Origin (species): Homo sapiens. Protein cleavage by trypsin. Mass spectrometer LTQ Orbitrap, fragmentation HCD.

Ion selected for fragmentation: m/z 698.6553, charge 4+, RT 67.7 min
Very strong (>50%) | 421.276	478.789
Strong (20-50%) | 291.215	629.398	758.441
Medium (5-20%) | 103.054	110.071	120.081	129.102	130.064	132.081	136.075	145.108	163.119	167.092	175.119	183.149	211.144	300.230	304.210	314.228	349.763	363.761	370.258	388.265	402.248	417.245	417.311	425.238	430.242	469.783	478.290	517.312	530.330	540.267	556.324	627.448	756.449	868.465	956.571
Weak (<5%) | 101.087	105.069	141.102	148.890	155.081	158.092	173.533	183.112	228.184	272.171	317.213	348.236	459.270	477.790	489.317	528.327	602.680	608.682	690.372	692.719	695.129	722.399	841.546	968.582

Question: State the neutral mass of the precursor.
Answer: Taking the proton mass 1.00728 off the m/z and then multiplying by 4 gives 2790.592 Da.

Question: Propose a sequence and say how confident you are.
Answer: (+144.10)-K(+144.10)PLVDDPGEK(+144.10)PSQPIEVLLER, near certain

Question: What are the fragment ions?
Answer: 155.081 PG internal | 158.092 y1-NH3 | 175.119 y1 | 183.149 PL-CO internal | 211.144 PL internal | 314.228 b3²⁺ | 363.761 b4²⁺ | 370.258 K(+144.10)P internal | 402.248 EK(+144.10) internal | 417.245 y3 | 417.311 b1 | 421.276 b5²⁺ | 459.270 GEK(+144.10) internal | 469.783 b6-H2O²⁺ | 478.789 b6²⁺ | 530.330 y4 | 540.267 PLVDD internal | 556.324 PGEK(+144.10) internal | 608.682 b13³⁺ | 627.448 b3 | 629.398 y5 | 722.399 y18³⁺ | 756.449 b10²⁺ | 758.441 y6 | 841.546 b5 | 956.571 b6 | 968.582 y8

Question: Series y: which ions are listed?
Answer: y1, y3, y4, y5, y6, y8 and y18.

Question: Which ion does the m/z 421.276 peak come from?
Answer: You are looking at b5²⁺ at m/z 421.276, which corresponds to the first 5 residues (KPLVD), charge 2+.

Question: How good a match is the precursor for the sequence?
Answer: Using the theoretical m/z of 698.6537, one obtains an error of +2.3 ppm.